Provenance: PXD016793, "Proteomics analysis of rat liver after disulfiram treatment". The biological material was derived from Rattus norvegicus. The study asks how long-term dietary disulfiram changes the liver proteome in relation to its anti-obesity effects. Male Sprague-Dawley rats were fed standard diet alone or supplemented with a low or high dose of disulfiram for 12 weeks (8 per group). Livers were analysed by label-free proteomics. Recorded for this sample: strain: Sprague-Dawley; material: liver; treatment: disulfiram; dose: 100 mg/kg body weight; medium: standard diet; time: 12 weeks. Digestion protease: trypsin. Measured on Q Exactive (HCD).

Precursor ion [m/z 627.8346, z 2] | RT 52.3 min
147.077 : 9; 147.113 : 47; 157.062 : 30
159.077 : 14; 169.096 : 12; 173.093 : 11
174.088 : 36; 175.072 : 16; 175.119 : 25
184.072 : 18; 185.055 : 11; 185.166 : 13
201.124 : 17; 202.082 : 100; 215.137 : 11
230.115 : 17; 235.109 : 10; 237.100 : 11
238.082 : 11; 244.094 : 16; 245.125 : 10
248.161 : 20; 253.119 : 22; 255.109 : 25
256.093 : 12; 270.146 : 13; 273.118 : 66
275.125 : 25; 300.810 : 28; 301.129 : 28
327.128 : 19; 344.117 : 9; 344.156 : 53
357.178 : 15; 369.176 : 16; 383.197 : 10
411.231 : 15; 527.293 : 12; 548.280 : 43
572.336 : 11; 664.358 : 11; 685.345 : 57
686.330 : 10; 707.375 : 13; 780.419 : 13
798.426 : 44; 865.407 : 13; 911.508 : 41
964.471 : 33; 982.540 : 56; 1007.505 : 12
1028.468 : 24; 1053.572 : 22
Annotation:
y1: 147.113
SA internal: 159.077
a2: 174.088
b2-H2O: 184.072
b2-NH3: 185.055
b2: 202.082
SAA internal: 230.115
a3: 245.125
y2: 248.161
b3-H2O: 255.109
b3-NH3: 256.093
b3: 273.118
HH internal: 275.125
HY internal: 301.129
b4-NH3: 327.128
b4: 344.156
y3: 411.231
y9++: 527.293
y4: 548.280
y5: 685.345
b7: 707.375
y6-H2O: 780.419
y6: 798.426
y7: 911.508
y8: 982.540
b9: 1007.505
y9: 1053.572
Suggested sequence: NSAALIHHYTK
Probability correct: 99%
Molecular formula: C56H87N17O16
Matched intensity: 67%
Bonds covered: 9 of 10
Protein match: 4-hydroxy-2-oxoglutarate aldolase, mitochondrial (Hoga1, A6JHA2)
Position in protein: 140-150
Protein's organism: Rattus norvegicus
Peptide ends: one end was not made by the enzyme
Stretches of unproven order: N1-S2